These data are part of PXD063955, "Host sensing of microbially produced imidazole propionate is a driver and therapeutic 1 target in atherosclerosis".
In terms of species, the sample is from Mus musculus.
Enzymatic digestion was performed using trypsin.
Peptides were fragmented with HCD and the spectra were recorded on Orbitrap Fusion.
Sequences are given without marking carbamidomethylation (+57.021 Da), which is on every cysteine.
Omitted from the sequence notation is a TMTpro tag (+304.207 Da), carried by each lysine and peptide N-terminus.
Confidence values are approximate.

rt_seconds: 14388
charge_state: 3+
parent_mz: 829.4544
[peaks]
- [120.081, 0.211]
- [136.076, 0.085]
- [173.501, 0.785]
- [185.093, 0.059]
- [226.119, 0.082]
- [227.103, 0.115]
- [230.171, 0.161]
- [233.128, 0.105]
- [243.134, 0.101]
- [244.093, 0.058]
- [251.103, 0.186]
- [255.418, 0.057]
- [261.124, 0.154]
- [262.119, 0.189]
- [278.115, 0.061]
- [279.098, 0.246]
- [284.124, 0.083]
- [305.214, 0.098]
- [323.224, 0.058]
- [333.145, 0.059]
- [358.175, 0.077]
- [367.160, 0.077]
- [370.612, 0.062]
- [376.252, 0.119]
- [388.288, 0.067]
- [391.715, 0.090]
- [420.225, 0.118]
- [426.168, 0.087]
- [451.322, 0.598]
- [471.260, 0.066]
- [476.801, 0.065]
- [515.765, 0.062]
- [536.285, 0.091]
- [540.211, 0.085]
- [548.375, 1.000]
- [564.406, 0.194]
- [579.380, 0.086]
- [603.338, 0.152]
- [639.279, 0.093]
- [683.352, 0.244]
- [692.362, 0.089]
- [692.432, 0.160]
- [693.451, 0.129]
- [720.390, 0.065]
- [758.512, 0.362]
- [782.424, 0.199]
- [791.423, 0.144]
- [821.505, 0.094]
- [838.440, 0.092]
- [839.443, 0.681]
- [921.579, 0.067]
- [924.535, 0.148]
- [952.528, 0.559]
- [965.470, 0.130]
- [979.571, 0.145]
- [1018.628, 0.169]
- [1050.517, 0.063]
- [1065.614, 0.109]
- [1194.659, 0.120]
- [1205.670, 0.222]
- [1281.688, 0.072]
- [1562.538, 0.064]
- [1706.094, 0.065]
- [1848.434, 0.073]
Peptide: ACFVGLIESPEGTQELK
Match probability: 0.99
Modified residues: only the fixed ones
Formula: C98[13C]14H182N22[15N]4O34S
Theoretical neutral mass: 2485.3384 Da
Matched intensity: 41%
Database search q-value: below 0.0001
Taxon: Mus musculus
Residues the ladder does not order: P10-E11, G12-T13
Peak identities: {"y(1)": 451.322, "y(2)": 564.406, "y(3)": 693.451, "y(4)": 821.505, "y(6)": 979.571, "y(8)": 1205.670, "y(8)++": 603.338, "b(1)": 376.252, "b(2)": 536.285, "b(3)": 683.352, "b(4)": 782.424, "b(5)": 839.443, "b(6)": 952.528, "b(7)": 1065.614, "b(8)": 1194.659, "b(9)": 1281.688, "a(6)": 924.535, "internal PEG": 284.124, "F immonium": 120.081, "whole tag": 305.214}